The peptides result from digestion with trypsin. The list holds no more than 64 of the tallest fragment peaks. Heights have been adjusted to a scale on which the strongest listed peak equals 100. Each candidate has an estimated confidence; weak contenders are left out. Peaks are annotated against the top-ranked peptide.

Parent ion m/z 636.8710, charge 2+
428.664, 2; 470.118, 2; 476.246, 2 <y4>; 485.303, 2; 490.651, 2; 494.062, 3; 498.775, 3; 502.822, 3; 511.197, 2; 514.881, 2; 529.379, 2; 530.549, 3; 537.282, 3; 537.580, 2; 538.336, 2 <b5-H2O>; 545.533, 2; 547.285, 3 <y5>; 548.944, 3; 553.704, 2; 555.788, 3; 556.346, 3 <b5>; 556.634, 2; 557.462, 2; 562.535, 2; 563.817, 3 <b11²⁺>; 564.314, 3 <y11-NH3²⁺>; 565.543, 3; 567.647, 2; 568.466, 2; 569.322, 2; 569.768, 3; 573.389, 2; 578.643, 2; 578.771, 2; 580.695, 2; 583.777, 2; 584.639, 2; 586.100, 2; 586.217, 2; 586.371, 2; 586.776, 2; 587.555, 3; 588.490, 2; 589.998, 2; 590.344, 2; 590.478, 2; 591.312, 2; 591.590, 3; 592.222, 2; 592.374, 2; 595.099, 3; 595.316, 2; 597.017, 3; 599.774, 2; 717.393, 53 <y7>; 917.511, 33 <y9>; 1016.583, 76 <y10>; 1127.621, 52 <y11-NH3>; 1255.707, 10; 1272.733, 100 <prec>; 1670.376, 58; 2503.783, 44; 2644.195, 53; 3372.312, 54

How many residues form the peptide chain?
12 residues long.

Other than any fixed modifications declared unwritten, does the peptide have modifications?
No, none to report.

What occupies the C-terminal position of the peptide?
K, that is, lysine.

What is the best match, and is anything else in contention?
KQVTVGLANTNK
ID confidence: almost certain, 99%
Other possibilities: none

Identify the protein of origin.
serine-type D-Ala-D-Ala carboxypeptidase (dacF, Q18BF4), residues 209 to 220.